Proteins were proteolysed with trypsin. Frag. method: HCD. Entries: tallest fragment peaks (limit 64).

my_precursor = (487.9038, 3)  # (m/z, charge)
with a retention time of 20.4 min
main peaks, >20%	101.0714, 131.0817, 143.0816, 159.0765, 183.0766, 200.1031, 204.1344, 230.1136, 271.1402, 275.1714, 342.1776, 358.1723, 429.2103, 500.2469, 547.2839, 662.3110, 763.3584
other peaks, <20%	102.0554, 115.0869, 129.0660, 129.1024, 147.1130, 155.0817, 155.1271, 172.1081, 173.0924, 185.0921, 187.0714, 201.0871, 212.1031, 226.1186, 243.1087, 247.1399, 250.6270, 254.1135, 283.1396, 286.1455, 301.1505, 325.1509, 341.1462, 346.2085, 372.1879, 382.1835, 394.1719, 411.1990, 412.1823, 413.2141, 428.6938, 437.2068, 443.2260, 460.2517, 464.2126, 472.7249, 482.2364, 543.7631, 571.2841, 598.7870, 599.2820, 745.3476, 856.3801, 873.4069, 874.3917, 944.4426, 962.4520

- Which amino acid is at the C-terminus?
  Lysine (K).

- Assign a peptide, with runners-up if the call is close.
  SAAQAAAQTN(+0.98)SNAAGK
Confidence: 99%

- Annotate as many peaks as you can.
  [(147.1130, "y1"), (204.1344, "y2"), (275.1714, "y3"), (346.2085, "y4"), (460.2517, "y5"), (547.2839, "y6"), (662.3110, "y7"), (763.3584, "y8"), (382.1835, "y8++"), (962.4520, "y10"), (159.0765, "b2"), (230.1136, "b3"), (358.1723, "b4"), (429.2103, "b5"), (500.2469, "b6"), (571.2841, "b7"), (129.1024, "y1-H2O"), (443.2260, "y5-NH3"), (745.3476, "y8-H2O"), (873.4069, "y9-H2O"), (874.3917, "y9-NH3"), (437.2068, "y9-H2O++"), (944.4426, "y10-H2O"), (472.7249, "y10-H2O++"), (543.7631, "y12-H2O++"), (212.1031, "b3-H2O"), (341.1462, "b4-NH3"), (411.1990, "b5-H2O"), (412.1823, "b5-NH3"), (131.0817, "a2"), (115.0869, "internal AA-CO"), (129.0660, "internal AG"), (143.0816, "internal AA"), (172.1081, "internal AQ-CO"), (200.1031, "internal AQ"), (271.1402, "internal AAQ"), (283.1396, "internal AQT-H2O"), (301.1505, "internal AQT"), (342.1776, "internal AAQA"), (372.1879, "internal AAQT"), (101.0714, "immonium Q")]

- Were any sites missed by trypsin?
  The peptide contains none.

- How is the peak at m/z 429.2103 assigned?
  The peak at m/z 429.2103 comes from b5, that is, the first 5 residues (SAAQA), charge 1+.